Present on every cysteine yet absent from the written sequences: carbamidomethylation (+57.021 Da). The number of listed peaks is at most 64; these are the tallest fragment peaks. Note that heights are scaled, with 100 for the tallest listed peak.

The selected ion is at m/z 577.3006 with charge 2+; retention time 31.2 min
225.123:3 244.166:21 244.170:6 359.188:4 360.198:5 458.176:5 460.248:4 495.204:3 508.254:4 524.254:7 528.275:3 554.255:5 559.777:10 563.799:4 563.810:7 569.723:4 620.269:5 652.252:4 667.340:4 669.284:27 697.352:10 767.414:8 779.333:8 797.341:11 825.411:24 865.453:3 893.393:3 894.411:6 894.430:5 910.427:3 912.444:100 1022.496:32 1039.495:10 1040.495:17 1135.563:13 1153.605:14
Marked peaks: 244.166 y2; 697.352 y6; 825.411 y7; 912.444 y8; 1040.495 y9; 554.255 b5; 910.427 b8; 894.430 y8-H2O; 1022.496 y9-H2O; 225.123 b2-NH3; 893.393 b8-NH3
Proposed peptides:
* IQSQD[Dehydrated]QIDPK [high]
Error: +7.9 ppm | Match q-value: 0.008 | Source protein: Capsid and scaffold protein (A0A6M4B771) | Residues: 248-257

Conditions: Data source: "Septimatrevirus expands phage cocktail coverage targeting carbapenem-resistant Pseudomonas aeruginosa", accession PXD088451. Digestion: trypsin. Which instrument? timsTOF HT.